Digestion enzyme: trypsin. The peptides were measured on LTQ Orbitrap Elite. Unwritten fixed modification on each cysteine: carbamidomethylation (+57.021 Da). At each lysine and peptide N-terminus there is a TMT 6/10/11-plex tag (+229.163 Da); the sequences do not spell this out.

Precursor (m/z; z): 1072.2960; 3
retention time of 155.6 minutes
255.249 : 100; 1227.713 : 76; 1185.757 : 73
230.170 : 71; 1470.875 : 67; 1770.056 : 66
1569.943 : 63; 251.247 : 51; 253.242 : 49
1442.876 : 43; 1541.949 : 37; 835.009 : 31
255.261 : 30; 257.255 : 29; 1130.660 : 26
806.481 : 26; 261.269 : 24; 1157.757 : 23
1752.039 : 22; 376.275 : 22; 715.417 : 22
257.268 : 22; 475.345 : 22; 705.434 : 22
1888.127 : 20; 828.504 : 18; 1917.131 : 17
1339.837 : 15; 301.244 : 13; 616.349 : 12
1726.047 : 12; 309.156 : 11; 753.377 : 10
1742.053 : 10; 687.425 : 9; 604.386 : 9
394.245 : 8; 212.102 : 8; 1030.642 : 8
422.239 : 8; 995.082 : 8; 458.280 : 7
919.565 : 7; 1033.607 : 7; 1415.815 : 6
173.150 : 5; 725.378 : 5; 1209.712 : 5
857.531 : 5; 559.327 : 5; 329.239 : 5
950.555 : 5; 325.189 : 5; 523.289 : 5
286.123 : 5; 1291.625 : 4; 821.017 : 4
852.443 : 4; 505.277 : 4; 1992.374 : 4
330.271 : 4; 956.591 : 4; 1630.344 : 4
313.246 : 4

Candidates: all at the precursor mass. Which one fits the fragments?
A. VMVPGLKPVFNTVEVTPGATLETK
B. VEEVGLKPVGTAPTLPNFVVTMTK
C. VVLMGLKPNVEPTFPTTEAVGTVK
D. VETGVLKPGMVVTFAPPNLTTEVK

VETGVLKPGMVVTFAPPNLTTEVK, listed as D. Series b and y, matched ions: 4 for A, 4 for B, 5 for C and 22 for D.

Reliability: firm, 99%
Annotation: 376.275: y1, 475.345: y2, 604.386: y3, 705.434: y4, 806.481: y5, 919.565: y6, 1033.607: y7, 1130.660: y8, 1227.713: y9, 329.239: b1, 458.280: b2, 559.327: b3, 616.349: b4, 715.417: b5, 828.504: b6, 1185.757: b7, 1339.837: b9, 1470.875: b10, 1569.943: b11, 835.009: b12++, 1770.056: b13, 1917.131: b14, 687.425: y4-H2O, 1209.712: y9-H2O, 1752.039: b13-H2O, 950.555: b14-NH3++, 301.244: a1, 1157.757: a7, 1442.876: a10, 1541.949: a11, 1742.053: a13, 212.102: int PN, 286.123: int PGM, 309.156: int PPN, 325.189: int PNL, 422.239: int PPNL, 523.289: int PPNLT, 230.170: cleaved tag